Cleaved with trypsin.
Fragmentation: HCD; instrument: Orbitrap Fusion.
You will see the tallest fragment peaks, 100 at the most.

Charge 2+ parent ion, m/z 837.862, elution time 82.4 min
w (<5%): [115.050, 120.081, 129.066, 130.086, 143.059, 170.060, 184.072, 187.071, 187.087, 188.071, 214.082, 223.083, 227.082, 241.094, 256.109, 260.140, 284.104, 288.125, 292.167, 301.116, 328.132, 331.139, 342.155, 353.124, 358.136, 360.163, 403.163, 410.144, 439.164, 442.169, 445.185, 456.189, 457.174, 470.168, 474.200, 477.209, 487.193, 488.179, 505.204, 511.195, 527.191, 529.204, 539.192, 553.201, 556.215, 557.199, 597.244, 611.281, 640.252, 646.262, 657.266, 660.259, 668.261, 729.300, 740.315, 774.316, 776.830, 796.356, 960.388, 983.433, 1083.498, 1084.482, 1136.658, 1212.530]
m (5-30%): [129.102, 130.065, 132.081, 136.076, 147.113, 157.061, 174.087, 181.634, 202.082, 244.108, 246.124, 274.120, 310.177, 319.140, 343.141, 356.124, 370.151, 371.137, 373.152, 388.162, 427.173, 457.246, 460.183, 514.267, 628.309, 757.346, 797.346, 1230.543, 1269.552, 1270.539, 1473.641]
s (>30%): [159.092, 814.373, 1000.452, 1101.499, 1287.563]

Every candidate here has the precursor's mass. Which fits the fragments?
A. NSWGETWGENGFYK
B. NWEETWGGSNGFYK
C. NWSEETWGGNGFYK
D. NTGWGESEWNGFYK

Candidate A, NSWGETWGENGFYK. Counting the matched b and y ions gives 15 for A, 7 for B, 7 for C and 6 for D.

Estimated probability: 99%
Peak labels: 159.09 [immonium W] | 1287.56 [y11] | 814.37 [y7] | 1101.50 [y9] | 1000.45 [y8] | 310.18 [y2] | 388.16 [b3] | 628.31 [y5] | 202.08 [b2] | 514.27 [y4] | 174.09 [a2] | 370.15 [b3-H2O] | 1230.54 [y10] | 373.15 [internal WGE] | 147.11 [y1] | 757.35 [y6] | 246.12 [internal SW-CO] | 1473.64 [y12] | 1269.55 [y11-H2O] | 274.12 [internal SW] | 244.11 [internal WG] | 457.25 [y3] | 427.17 [b4-H2O] | 129.10 [y1-H2O] | 1270.54 [y11-NH3] | 371.14 [b3-NH3] | 136.08 [immonium Y] | 460.18 [internal SWGE] | 319.14 [internal NGF] | 797.35 [y7-NH3] | 445.19 [b4] | 120.08 [immonium F] | 130.09 [y1-NH3] | 983.43 [y8-NH3] | 611.28 [y5-NH3] | 474.20 [internal WGET] | 1084.48 [y9-NH3] | 187.07 [internal GE] | 796.36 [y7-H2O] | 1212.53 [y10-H2O] | 358.14 [internal GENG] | 1083.50 [y9-H2O] | 184.07 [b2-H2O] | 292.17 [y2-H2O] | 301.12 [internal GEN] | 657.27 [b6-H2O] | 331.14 [internal SWG] | 487.19 [internal WGEN] | 557.20 [b5-NH3] | 256.11 [internal SW-H2O] | 556.22 [b5-H2O] | 360.16 [a3]